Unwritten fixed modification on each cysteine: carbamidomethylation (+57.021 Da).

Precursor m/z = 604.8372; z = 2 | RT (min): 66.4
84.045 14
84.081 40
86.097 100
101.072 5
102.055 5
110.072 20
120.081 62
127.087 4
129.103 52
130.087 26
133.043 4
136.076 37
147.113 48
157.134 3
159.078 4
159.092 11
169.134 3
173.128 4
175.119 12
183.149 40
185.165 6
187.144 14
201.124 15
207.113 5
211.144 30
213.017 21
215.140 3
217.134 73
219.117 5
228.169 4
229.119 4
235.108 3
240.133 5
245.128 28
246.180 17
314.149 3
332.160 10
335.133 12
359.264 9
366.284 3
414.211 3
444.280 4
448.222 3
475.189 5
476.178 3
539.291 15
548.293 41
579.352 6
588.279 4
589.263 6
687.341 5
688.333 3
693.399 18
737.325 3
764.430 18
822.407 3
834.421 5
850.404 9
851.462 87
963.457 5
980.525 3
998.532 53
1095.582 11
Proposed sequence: LPFSANGYLVK
Assignment confidence: 99%
Other contenders: none
Modified residues: none | Formula: C58H89N13O15 | Precursor mass error: -0.2 ppm | Neutral mass: 1207.660 Da | Residues whose order the peaks leave open: none
Peaks accounted for:
84.045 14 n/a
84.081 40 Imm-K-NH3
86.097 100 Imm-L/I
101.072 5 n/a
102.055 5 n/a
110.072 20 n/a
120.081 62 Imm-F
127.087 4 n/a
129.103 52 y1-H2O
130.087 26 y1-NH3
133.043 4 n/a
136.076 37 Imm-Y
147.113 48 y1
157.134 3 n/a
159.078 4 int(SA)
159.092 11 n/a
169.134 3 n/a
173.128 4 n/a
175.119 12 n/a
183.149 40 a2
185.165 6 n/a
187.144 14 n/a
201.124 15 n/a
207.113 5 int(FS-CO)
211.144 30 b2
213.017 21 n/a
215.140 3 n/a
217.134 73 int(PF-CO)
219.117 5 n/a
228.169 4 y2-H2O
229.119 4 n/a
235.108 3 int(FS)
240.133 5 n/a
245.128 28 int(PF)
246.180 17 y2
314.149 3 int(PFS-H2O)
332.160 10 int(PFS)
335.133 12 int(NGY)
359.264 9 y3
366.284 3 n/a
414.211 3 n/a
444.280 4 n/a
448.222 3 int(NGYL)
475.189 5 n/a
476.178 3 n/a
539.291 15 y10-H2O++
548.293 41 y10++
579.352 6 y5
588.279 4 n/a
589.263 6 n/a
687.341 5 b7
688.333 3 n/a
693.399 18 y6
737.325 3 n/a
764.430 18 y7
822.407 3 n/a
834.421 5 y8-NH3
850.404 9 b8
851.462 87 y8
963.457 5 n/a
980.525 3 y9-H2O
998.532 53 y9
1095.582 11 y10

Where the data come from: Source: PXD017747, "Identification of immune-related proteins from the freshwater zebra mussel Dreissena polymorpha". The biological material was derived from Dreissena polymorpha. Proteolytic enzyme: trypsin. MS used: Q Exactive HF.